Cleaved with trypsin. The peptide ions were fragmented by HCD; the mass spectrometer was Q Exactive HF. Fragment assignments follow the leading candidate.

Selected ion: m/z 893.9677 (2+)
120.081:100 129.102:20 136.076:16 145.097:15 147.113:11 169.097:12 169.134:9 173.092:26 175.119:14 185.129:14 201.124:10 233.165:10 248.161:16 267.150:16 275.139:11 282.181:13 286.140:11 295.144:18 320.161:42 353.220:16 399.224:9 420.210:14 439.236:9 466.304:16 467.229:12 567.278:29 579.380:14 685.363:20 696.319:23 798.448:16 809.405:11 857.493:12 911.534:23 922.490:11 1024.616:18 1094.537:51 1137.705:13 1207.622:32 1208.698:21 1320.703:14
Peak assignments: [(147.11, "y1"), (248.16, "y2"), (420.21, "y4"), (567.28, "y5"), (696.32, "y6"), (809.41, "y7"), (922.49, "y8"), (1094.54, "y10"), (1207.62, "y11"), (1320.70, "y12"), (173.09, "b2"), (320.16, "b3"), (467.23, "b4"), (129.10, "y1-H2O"), (145.10, "a2"), (439.24, "a4"), (267.15, "FF-CO internal"), (286.14, "LGD internal"), (295.14, "FF internal"), (399.22, "LLGD internal"), (120.08, "immonium F")]
Rank 1: TAFFLLGDLIEFGDTK
ID confidence: 99%
Mods: none | Molecular formula: C85H127N17O25 | Share of listed intensity explained: 64% | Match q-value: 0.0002 | Measured neutral mass: 1785.921 Da